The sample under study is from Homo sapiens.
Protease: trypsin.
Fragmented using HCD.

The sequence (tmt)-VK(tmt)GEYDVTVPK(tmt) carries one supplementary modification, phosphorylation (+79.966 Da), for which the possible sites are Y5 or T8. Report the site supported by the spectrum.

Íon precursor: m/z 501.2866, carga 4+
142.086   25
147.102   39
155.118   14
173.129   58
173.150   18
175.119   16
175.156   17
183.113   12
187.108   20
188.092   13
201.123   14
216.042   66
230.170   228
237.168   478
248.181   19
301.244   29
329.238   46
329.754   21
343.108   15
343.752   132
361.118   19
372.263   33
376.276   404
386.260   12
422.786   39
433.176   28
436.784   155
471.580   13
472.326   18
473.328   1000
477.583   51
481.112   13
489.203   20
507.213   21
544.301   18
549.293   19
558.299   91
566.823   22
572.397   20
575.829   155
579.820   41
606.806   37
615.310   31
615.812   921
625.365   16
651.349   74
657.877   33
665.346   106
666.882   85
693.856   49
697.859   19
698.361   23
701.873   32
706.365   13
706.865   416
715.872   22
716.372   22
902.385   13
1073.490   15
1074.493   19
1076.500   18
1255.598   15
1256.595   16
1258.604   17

Localization to Y5 is in line with b5²⁺ at 558.299, b6²⁺ at 615.812 and b7²⁺ at 665.346; localization to T8 is not. The modification is on Y5: (tmt)-VK(tmt)GEY(ph)DVTVPK(tmt).

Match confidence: 0.98
Ions assigned:
ion	m/z
VT-CO internal	173.129
VT-H2O internal	183.113
VT internal	201.123
immonium Y(ph)	216.042
cleaved tag	230.170
y2²⁺	237.168
a1	301.244
b1	329.238
b2²⁺	343.752
b3²⁺	372.263
y1	376.276
b4²⁺	436.784
y2	473.328
b5-H2O²⁺	549.293
b5²⁺	558.299
y3	572.397
b6-H2O²⁺	606.806
b6²⁺	615.812
b7²⁺	665.346
b8-H2O²⁺	706.865
b8²⁺	715.872
b8²⁺+i	716.372